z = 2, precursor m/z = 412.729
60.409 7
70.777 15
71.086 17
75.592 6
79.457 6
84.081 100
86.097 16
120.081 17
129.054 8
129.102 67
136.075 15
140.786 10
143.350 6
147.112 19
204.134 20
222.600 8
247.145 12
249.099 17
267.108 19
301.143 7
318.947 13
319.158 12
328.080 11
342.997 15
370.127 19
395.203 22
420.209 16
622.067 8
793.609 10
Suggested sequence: KYITDGK [95%]
Modified residues: none
Calculated monoisotopic mass: 823.4440 Da
Share of listed intensity explained: 51%
Bond coverage: 4 of 6
Stretches of unproven order: K1-I3
Fragment assignments: imm(K-NH3) = 84.081; imm(L/I) = 86.097; y1-H2O = 129.102; imm(Y) = 136.075; y1 = 147.112; y2 = 204.134; y3 = 319.158; y4 = 420.209

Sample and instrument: Biological source: Flavobacterium johnsoniae. Conditions of this sample: strain: CJ1827 (streptomycin-resistant derivative of ATCC 17061); material: cell lysate; medium: Casitone Yeast Extract (CYE); extract: anti-GFP co-immunoprecipitation after DSSO cross-linking. Proteins were cut into peptides with trypsin. The measurements were made on Q Exactive Plus. Charge deconvolution was applied to those fragments whose charge was readable.